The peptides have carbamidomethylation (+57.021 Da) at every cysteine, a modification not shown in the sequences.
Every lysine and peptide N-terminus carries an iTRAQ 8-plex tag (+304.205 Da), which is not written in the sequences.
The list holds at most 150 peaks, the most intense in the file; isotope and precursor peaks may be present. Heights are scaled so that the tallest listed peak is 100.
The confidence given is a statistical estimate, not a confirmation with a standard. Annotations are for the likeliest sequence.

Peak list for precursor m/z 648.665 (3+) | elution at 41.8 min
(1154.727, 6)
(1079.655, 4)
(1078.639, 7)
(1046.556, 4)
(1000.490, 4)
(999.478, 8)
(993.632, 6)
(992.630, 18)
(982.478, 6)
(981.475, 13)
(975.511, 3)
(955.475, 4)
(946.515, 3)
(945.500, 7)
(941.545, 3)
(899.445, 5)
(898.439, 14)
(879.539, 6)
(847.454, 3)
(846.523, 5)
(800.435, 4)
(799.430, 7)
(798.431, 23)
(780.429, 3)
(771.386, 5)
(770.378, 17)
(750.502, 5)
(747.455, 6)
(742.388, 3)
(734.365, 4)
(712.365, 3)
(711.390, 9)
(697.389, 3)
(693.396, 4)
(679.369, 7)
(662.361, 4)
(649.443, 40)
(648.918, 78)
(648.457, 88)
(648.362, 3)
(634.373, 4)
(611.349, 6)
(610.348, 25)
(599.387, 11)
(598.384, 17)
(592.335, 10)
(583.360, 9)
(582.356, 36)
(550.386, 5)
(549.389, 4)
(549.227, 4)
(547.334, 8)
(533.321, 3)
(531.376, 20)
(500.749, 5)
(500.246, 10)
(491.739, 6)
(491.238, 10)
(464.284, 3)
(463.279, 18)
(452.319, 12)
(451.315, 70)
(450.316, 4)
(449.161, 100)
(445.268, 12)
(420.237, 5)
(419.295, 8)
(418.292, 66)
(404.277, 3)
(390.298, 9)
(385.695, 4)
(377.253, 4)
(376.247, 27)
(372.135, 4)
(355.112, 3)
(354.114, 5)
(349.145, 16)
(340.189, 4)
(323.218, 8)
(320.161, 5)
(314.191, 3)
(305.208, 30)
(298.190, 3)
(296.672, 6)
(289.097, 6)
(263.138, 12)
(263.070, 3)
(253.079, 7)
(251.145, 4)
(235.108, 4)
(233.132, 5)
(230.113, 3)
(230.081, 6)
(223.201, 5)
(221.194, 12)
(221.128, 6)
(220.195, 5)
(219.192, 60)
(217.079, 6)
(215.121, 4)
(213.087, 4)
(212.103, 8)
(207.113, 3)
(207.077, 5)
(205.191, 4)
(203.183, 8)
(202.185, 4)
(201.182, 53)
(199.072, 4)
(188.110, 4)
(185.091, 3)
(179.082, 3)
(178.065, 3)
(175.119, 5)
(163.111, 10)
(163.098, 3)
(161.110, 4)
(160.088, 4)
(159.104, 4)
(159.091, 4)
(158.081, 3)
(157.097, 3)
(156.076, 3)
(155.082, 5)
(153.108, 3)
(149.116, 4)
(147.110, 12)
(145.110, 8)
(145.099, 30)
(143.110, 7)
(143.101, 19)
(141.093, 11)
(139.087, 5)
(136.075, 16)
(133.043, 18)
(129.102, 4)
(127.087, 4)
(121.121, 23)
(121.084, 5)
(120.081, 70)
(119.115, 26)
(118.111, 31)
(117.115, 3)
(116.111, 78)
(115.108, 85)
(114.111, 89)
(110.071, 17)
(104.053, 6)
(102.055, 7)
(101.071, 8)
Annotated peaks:
451.315 y1
582.356 y2
711.390 y3
798.431 y4
945.500 y5
1046.556 y6
376.247 b1
463.279 b2
610.348 b3
770.378 b4
898.439 b5
999.478 b6
693.396 y3-H2O
780.429 y4-H2O
445.268 b2-H2O
592.335 b3-H2O
981.475 b6-H2O
742.388 a4
101.071 immonium Q
102.055 immonium E
104.053 immonium M
133.043 immonium C(cam)
114.111 reporter
115.108 reporter
116.111 reporter
117.115 reporter
118.111 reporter
119.115 reporter
121.121 reporter
377.253 b1 isotope
452.319 y1 isotope
464.284 b2 isotope
583.360 y2 isotope
611.349 b3 isotope
771.386 b4 isotope
799.430 y4 isotope
800.435 y4 2nd isotope
899.445 b5 isotope
982.478 b6-H2O isotope
Likeliest peptide: ASFCQTFSEMK
Match confidence: 99%
Modified residues: only the fixed ones; Elemental formula: C71[13C]14H134N20[15N]2O25S2; Calculated mass: 1942.9742 Da; Bonds covered: 10 of 10; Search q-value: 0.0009; Organism: Penaeus vannamei; Order not shown by the fragments: none

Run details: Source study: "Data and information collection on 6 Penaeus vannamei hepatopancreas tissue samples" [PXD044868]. Species sampled: Penaeus vannamei. The sample: material: hepatopancreas; treatment: white spot syndrome virus infection; time: 12 h post infection. The protease used was trypsin. Acquisition was done on Q Exactive HF.